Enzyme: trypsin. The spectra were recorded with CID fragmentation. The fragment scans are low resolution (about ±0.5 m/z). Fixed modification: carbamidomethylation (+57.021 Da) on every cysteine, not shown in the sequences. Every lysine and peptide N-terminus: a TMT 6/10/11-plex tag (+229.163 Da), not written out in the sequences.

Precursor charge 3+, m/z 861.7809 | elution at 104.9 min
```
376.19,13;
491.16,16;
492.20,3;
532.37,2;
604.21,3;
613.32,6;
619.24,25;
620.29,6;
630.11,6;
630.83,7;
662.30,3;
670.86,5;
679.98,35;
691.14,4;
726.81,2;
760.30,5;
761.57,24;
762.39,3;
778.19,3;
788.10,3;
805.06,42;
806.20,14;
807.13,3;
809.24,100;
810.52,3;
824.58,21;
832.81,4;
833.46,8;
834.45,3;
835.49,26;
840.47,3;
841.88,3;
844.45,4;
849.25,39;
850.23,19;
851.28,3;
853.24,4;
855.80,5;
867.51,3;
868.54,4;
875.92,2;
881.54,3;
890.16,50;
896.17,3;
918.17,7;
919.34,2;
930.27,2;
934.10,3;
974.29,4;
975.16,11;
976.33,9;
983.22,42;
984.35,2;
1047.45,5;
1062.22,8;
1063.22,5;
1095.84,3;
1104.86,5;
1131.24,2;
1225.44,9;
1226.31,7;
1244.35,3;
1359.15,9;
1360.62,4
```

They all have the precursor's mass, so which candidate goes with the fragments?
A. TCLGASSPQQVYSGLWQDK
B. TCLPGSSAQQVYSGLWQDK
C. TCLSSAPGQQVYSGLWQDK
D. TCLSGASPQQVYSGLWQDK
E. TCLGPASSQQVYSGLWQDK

Pick C, TCLSSAPGQQVYSGLWQDK. b and y ions matched: 14 for A, 14 for B, 18 for C, 15 for D and 15 for E.

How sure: confident
What each peak is: 376.19 (y1) | 619.24 (y3) | 975.16 (y6) | 1062.22 (y7) | 1225.44 (y8) | 726.81 (y10 2+) | 604.21 (b3) | 691.14 (b4) | 778.19 (b5) | 849.25 (b6) | 630.11 (b10 2+) | 679.98 (b11 2+) | 761.57 (b12 2+) | 833.46 (b14 2+) | 890.16 (b15 2+) | 983.22 (b16 2+) | 760.30 (b5-H2O) | 824.58 (b14-H2O 2+) | 491.16 (y2 or b2) | 805.06 (b13 2+ or y4) | 620.29 (y3 isotope) | 850.23 (b6 isotope) | 1063.22 (y7 isotope) | 1226.31 (y8 isotope)